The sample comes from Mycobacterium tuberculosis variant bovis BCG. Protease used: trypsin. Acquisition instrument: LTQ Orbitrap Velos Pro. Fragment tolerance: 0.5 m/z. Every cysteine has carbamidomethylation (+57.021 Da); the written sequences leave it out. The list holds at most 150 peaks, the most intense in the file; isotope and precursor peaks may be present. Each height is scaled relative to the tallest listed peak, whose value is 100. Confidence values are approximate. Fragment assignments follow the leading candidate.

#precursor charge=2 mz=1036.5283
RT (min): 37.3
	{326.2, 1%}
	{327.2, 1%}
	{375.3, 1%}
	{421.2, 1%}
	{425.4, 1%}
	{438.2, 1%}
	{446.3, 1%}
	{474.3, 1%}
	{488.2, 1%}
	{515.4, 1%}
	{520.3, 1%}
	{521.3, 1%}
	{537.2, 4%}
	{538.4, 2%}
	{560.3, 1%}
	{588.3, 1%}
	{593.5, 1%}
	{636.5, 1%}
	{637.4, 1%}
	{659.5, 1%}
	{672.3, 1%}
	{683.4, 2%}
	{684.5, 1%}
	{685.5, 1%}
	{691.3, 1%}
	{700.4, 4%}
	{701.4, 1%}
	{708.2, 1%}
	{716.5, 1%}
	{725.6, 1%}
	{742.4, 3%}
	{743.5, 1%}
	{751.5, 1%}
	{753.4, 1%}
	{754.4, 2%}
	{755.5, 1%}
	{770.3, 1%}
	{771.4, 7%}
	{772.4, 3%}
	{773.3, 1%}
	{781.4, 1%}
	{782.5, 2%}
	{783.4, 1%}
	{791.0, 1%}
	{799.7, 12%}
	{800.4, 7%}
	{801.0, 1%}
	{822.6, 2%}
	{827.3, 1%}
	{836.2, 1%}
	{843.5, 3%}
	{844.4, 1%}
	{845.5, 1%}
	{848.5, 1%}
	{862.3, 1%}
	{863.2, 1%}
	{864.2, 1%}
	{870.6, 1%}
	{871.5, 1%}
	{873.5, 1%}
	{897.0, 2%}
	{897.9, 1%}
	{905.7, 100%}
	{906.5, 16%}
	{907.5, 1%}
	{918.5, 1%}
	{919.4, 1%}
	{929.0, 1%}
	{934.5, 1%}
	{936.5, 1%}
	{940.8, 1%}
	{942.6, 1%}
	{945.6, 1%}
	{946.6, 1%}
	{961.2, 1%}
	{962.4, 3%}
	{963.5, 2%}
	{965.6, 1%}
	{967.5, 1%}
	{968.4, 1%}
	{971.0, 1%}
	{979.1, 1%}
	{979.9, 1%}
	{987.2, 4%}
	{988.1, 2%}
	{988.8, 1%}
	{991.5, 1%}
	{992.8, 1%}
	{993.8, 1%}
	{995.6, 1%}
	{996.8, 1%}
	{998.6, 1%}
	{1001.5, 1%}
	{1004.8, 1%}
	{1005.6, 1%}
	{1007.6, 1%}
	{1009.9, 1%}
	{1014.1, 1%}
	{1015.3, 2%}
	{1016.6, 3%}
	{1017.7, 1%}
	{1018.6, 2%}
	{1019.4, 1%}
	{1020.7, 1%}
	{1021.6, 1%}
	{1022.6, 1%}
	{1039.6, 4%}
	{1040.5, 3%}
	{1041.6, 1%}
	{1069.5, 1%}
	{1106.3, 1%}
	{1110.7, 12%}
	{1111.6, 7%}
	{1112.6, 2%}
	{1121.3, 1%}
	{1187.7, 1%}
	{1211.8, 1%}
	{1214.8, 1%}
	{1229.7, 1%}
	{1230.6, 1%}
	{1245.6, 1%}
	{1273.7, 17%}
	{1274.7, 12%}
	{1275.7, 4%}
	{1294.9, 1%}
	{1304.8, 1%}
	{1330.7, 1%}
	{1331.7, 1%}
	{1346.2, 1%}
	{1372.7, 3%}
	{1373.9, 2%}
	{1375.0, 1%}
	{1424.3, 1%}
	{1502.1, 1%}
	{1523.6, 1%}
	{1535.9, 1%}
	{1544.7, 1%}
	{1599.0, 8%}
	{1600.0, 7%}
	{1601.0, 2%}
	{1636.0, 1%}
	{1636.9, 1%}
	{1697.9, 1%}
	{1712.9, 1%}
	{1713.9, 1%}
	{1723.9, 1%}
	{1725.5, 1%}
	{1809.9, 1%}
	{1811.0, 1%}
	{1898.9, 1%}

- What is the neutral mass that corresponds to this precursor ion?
  By the relation M = (m/z − 1.00728) × 2, M is 2071.042 Da.

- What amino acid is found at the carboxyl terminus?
  The residue is arginine (R).

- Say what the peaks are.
  538.4 (y4) | 742.4 (y6 +GF) | 843.5 (y7 +T) | 1039.6 (y9 +PV) | 1110.7 (y10 +A) | 1273.7 (y11 +Y) | 1372.7 (y12 +V) | 1599.0 (y14 +PE) | 799.7 (y14(2+)) | 905.7 (y16(2+) +PN) | 987.2 (y17(2+) +Y) | 700.4 (b6) | 962.4 (b8 +VY) | 1016.6 (b9-17) | 771.4 (a7) | 701.4 (b6 iso1) | 743.5 (y6 iso1) | 844.4 (y7 iso1) | 963.5 (b8 iso1) | 1017.7 (b9-17 iso1) | 1040.5 (y9 iso1) | 1111.6 (y10 iso1) | 1274.7 (y11 iso1) | 1373.9 (y12 iso1) | 1600.0 (y14 iso1)

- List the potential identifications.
  - VYPNPEVYAPVTGFYSLR | secure, 99%

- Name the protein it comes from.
  Peptidoglycan D,D-transpeptidase PbpA (pbpA, P9WKD1), residues 77 to 94.

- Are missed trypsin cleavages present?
  It has none.

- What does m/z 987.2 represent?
  It is y17(2+) at m/z 987.2: the last 17 residues (YPNPEVYAPVTGFYSLR), charge 2+.

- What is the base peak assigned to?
  m/z 905.7 is assigned as y16(2+), that is, the last 16 residues (PNPEVYAPVTGFYSLR), charge 2+.